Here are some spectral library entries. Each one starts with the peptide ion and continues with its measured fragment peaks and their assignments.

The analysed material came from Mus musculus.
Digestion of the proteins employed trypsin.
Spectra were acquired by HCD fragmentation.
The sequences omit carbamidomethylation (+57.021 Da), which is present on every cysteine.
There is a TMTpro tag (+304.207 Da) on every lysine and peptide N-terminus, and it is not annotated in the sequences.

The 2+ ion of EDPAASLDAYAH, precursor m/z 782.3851
<peaks>
1408.694=265 = b11
1407.635=33
1403.623=67
1402.625=52
1337.655=245 = b10
1309.660=78 = a10
1174.590=313 = b9
1103.553=312 = b8
1015.483=190 = y10
988.526=56 = b7
970.517=45 = b7-18
875.443=159 = b6
857.432=118 = b6-18
788.411=302 = b5
776.357=31 = y7
773.378=49 = precursor-18^2
717.374=207 = b4
689.380=28 = a4
646.336=29 = b3
587.799=37
576.240=40 = y5
555.276=36 = int. PAASLD
552.281=47
549.284=526 = b2
543.276=26
485.762=75
461.214=93 = y4
438.225=92
434.257=90 = b1
429.220=61
394.709=74
390.177=84 = y3
387.187=62 = int. ASLD
359.190=55
323.672=41
316.150=94 = int. SLD
227.114=355 = y2
209.103=83 = y2-18
156.077=1000 = y1
136.076=142 = imm Y
</peaks>
Confidence in the match: confident, 99%

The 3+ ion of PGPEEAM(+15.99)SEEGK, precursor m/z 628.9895
<peaks>
1032.500=281 = b7
1000.498=65 = y6
986.509=70
968.503=98 = b7-64
885.465=806 = b6
867.453=93 = b6-18
853.460=436 = y5
839.472=274
835.450=112 = y5-18
814.428=747 = b5
786.435=63 = a5
766.428=277 = y4
748.417=98 = y4-18
685.385=552 = b4
643.352=60
637.385=901 = y3
619.374=144 = y3-18
611.322=96
516.755=69
514.278=68
508.343=1000 = y2
459.290=448 = b2
451.320=196 = y1
443.236=278
407.717=477
398.712=66
343.196=178
329.108=62
321.209=79
311.098=66
288.101=63
278.675=63
241.082=79
235.074=118 = int. M(+15.99)S
219.080=81 = int. AM(+15.99)
217.082=161 = int. SE
217.064=140 = int. M(+15.99)S-18
189.087=78 = int. SE-28
147.076=116
138.055=93
</peaks>
Confidence in the match: confident, 99%